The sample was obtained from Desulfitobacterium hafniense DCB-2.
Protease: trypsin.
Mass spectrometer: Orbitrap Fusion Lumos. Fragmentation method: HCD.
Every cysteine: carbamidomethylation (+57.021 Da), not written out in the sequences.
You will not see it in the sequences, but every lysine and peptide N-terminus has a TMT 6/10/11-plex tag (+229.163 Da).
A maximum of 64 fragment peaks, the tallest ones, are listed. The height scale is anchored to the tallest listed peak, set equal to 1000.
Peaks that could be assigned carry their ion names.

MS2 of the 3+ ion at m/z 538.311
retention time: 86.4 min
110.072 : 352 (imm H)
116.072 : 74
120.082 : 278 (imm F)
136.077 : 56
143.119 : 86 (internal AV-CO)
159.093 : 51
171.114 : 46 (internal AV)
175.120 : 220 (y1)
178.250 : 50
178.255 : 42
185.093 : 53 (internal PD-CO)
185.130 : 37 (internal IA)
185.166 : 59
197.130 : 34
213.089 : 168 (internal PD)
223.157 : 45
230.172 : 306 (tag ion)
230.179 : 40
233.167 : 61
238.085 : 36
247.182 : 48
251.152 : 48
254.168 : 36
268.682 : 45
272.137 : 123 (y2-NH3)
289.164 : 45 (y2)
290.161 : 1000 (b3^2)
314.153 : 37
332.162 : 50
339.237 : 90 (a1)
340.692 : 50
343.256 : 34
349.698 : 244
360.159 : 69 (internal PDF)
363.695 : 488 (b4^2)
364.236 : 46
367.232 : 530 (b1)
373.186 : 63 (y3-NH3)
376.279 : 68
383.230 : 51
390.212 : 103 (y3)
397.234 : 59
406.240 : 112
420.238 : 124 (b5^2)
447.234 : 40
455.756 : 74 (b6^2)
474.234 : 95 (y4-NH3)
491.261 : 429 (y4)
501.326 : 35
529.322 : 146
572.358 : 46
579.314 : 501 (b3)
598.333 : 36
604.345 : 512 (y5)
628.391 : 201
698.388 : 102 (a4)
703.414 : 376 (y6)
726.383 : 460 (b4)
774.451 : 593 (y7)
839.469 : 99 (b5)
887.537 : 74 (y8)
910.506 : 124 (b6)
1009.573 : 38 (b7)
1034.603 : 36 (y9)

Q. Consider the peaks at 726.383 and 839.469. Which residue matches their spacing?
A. The peaks are 113.086 apart, matching leucine or isoleucine (L/I) with residue mass 113.084.

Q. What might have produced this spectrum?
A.
1. HPDFIAVITTNR (confidence 99%)